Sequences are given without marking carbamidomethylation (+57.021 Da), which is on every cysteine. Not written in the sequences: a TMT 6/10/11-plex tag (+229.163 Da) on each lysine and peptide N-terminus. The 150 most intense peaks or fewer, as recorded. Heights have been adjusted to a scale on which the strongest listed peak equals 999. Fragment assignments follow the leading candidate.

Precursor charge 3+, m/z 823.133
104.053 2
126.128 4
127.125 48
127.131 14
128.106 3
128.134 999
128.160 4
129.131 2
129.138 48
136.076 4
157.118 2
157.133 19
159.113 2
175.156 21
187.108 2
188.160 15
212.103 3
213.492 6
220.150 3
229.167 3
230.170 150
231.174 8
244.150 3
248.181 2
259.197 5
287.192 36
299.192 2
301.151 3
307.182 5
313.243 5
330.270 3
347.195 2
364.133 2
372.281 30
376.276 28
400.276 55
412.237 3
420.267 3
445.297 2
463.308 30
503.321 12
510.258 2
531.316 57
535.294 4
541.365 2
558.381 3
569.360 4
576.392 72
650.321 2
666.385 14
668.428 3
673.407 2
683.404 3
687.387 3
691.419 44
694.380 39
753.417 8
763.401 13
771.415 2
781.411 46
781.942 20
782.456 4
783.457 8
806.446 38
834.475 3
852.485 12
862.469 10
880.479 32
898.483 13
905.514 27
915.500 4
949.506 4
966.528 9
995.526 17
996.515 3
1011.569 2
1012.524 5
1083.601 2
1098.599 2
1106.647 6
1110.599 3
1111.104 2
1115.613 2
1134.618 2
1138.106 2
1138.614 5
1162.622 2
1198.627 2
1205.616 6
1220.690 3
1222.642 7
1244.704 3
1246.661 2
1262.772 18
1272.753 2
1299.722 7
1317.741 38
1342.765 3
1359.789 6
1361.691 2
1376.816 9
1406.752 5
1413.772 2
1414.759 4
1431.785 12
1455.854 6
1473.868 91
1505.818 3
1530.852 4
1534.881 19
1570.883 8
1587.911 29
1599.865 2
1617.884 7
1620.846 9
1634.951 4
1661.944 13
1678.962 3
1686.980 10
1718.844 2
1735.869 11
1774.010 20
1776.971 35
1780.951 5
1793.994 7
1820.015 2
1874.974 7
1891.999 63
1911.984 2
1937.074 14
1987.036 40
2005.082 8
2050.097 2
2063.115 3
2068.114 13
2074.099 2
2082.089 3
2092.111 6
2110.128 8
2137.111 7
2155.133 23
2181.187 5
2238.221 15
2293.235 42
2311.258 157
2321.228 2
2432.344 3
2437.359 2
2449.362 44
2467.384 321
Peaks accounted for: 376.276 is y1 +K | 463.308 is y2 +S | 576.392 is y3 +L | 691.419 is y4 +D | 806.446 is y5 +D | 905.514 is y6 +V | 1262.772 is y7 +K | 1376.816 is y8 +N | 1473.868 is y9 +P | 1587.911 is y10 +N | 1686.980 is y11 +V | 1774.010 is y12 +S | 1937.074 is y13 +Y | 2068.114 is y14 +M | 2181.187 is y15 +L | 287.192 is b1 +G | 400.276 is b2 +L | 531.316 is b3 +M | 694.380 is b4 +Y | 781.411 is b5 +S | 880.479 is b6 +V | 1205.616 is b9 +NPN | 781.942 is b10^2 +K | 1661.944 is b11 +V | 1776.971 is b12 +D | 1891.999 is b13 +D | 2005.082 is b14 +L | 2092.111 is b15 +S | 445.297 is y2-18 | 558.381 is y3-18 | 673.407 is y4-18 | 1359.789 is y8-17 | 1455.854 is y9-18 | 1570.883 is y10-17 | 2050.097 is y14-18 | 763.401 is b5-18 | 862.469 is b6-18 | 1874.974 is b13-17 | 2074.099 is b15-18 | 259.197 is a1 | 372.281 is a2 | 503.321 is a3 | 666.385 is a4 | 753.417 is a5 | 852.485 is a6 | 2467.384 is prec | 159.113 is int(SV-28) | 187.108 is int(SV) | 212.103 is int(NP) | 301.151 is int(SVN) | 569.360 is int(PNK) | 668.428 is int(PNKV) | 683.404 is int(NPNK) | 687.387 is int(KVDD) | 783.457 is int(PNKVD) | 898.483 is int(PNKVDD) | 104.053 is imm M | 136.076 is imm Y | 230.170 is intact tag | 126.128 is tag reporter | 127.125 is tag reporter | 127.131 is tag reporter | 128.134 is tag reporter | 129.131 is tag reporter | 129.138 is tag reporter | 231.174 is intact tag M+1
Sequences that fit:
- GLMYSVNPNKVDDLSK: very high, 99%
Modifications: only the fixed ones; Formula: C101[13C]12H186N23[15N]3O32S; Calculated mass: 2466.3761 Da; Intensity explained: 79%; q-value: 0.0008; Protein's organism: Homo sapiens; Precursor neutral mass: 2466.377 Da; Order taken from the database: none

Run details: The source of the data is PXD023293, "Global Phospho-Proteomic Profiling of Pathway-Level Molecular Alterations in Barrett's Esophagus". The sample analysed here came from Homo sapiens. Sample details: material: esophageal biopsy; multiplexed: Barrett's esophagus, paired adjacent normal and non-Barrett's control biopsies. Digestion of the proteins employed trypsin. Note that the instrument was Q Exactive HF-X. Charge deconvolution was applied to those fragments whose charge was readable.